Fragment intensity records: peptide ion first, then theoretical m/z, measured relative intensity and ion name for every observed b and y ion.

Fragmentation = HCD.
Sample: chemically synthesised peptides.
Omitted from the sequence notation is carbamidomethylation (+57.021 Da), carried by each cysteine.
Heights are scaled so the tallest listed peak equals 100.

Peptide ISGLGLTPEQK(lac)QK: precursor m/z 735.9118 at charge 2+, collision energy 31
147.113,"15" y1
201.123,"15" b2
258.145,"45" b3
275.171,"4" y2
371.229,"7" b4
415.224,"8" y6²⁺
428.250,"24" b5
465.748,"2" y7²⁺
475.287,"11" y3
541.334,"3" b6
603.346,"14" y4
607.343,"4" y10²⁺
635.854,"2" y11²⁺
642.382,"4" b7
679.370,"1" y12²⁺
732.389,"6" y5
829.441,"100" y6
868.477,"2" b9
930.489,"64" y7
996.536,"1" b10
1043.573,"8" y8
1100.595,"41" y9
1213.679,"1" y10
1270.700,"7" y11
1357.732,"6" y12

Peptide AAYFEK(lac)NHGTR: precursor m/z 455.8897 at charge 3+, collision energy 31
143.081,"35" b2
175.119,"10" y1
235.627,"2" y4²⁺
276.167,"7" y2
292.649,"3" y5²⁺
306.145,"4" b3
333.188,"28" y3
391.690,"1" b6²⁺
392.707,"25" y6²⁺
453.213,"2" b4
457.228,"45" y7²⁺
470.247,"20" y4
530.762,"100" y8²⁺
584.290,"27" y5
612.294,"52" y9²⁺
647.812,"9" y10²⁺
784.406,"22" y6
913.449,"28" y7
1060.517,"8" y8
1223.580,"1" y9

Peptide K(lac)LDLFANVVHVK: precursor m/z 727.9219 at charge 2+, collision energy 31
147.113,"33" y1
246.181,"9" y2
314.207,"50" b2
383.240,"51" y3
429.234,"100" b3
457.266,"1" y8²⁺
482.309,"16" y4
487.271,"1" b8²⁺
513.808,"1" y9²⁺
542.318,"11" b4
571.322,"9" y10²⁺
581.377,"7" y5
605.335,"2" b10²⁺
654.869,"2" b11²⁺
689.387,"7" b5
695.420,"21" y6
760.424,"4" b6
766.457,"39" y7
874.467,"2" b7
913.525,"49" y8
973.535,"6" b8
1026.609,"20" y9
1072.604,"1" b9
1141.636,"81" y10
1209.663,"3" b10
1254.720,"14" y11
1308.731,"1" b11

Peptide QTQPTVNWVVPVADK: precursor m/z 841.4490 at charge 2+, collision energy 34
147.113,"14" y1
230.114,"12" b2
262.140,"14" y2
333.177,"23" y3
358.172,"9" b3
529.298,"100" y5
628.366,"29" y6
727.435,"13" y7
913.514,"10" y8
1027.557,"14" y9
1324.726,"25" y12